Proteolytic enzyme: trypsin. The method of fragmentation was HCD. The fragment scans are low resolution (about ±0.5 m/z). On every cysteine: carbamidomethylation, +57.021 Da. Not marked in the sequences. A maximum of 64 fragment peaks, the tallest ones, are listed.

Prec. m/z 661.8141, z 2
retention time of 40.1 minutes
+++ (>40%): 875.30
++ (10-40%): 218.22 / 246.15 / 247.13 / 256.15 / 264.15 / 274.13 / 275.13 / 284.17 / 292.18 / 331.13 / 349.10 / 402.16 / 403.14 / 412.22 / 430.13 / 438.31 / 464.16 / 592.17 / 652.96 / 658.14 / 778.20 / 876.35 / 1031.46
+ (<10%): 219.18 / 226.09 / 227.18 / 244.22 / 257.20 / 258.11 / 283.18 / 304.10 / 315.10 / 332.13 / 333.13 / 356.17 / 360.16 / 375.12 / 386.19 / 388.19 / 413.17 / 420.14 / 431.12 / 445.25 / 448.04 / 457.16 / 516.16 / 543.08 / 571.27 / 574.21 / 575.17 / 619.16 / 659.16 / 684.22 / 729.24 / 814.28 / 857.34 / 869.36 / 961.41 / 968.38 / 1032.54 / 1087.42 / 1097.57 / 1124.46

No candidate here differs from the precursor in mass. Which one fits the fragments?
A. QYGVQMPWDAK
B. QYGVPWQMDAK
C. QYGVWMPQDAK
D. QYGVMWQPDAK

Selected: B, QYGVPWQMDAK.

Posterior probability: 99%
Fragment assignments: 218.22 is y2+, 333.13 is y3+, 464.16 is y4+, 592.17 is y5+, 778.20 is y6+, 875.30 is y7+, 438.31 is y7++, 1031.46 is y9+, 516.16 is y9++, 292.18 is b2+, 349.10 is b3+, 448.04 is b4+, 315.10 is y3-H2O+, 574.21 is y5-H2O+, 575.17 is y5-NH3+, 857.34 is y7-H2O+, 274.13 is b2-H2O+, 275.13 is b2-NH3+, 331.13 is b3-H2O+, 430.13 is b4-H2O+, 1087.42 is b9-H2O+, 264.15 is a2+, 420.14 is a4+, 652.96 is parent-H2O++, 876.35 is y7+ 13C, 1032.54 is y9+ 13C